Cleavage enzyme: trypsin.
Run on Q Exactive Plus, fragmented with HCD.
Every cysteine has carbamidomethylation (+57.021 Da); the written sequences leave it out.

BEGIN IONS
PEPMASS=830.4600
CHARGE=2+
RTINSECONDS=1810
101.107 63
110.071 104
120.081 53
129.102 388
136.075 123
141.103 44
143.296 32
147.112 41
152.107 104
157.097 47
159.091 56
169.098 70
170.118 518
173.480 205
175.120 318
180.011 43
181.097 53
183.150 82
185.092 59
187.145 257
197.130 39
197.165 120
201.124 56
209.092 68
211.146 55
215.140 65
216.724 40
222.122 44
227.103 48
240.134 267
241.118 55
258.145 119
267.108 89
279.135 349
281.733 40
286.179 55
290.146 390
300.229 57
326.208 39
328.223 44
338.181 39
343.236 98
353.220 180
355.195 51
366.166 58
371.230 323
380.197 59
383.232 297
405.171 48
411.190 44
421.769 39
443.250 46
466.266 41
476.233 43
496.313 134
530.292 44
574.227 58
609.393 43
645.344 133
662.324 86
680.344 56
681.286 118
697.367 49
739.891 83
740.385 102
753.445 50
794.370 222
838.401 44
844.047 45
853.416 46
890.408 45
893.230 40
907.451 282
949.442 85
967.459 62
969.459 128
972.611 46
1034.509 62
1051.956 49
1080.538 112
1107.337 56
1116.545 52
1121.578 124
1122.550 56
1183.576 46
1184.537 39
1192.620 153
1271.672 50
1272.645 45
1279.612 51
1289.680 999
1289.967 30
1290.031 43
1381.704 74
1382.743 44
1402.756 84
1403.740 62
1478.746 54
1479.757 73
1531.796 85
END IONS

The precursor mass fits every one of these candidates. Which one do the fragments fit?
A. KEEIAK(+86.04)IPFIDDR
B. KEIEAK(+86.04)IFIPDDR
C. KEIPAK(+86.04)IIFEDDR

Pick C, KEIPAK(+86.04)IIFEDDR. Matched b and y ions per candidate: 6 for A, 9 for B and 15 for C.

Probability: 0.90
Marked peaks:
175.120  y1
290.146  y2
405.171  y3
681.286  y5
794.370  y6
907.451  y7
1121.578  y8
1192.620  y9
1289.680  y10
645.344  y10^2
1402.756  y11
1531.796  y12
258.145  b2
371.230  b3
753.445  b6
1271.672  y10-H2O
1272.645  y10-NH3
240.134  b2-H2O
241.118  b2-NH3
353.220  b3-H2O
101.107  a1
343.236  a3
141.103  internal PA-CO
169.098  internal PA
183.150  internal IP-CO
211.146  internal IP
300.229  internal K(+86.04)I-CO
328.223  internal K(+86.04)I
383.232  internal PAK(+86.04)
496.313  internal IPAK(+86.04)
609.393  internal PAK(+86.04)II
120.081  imm F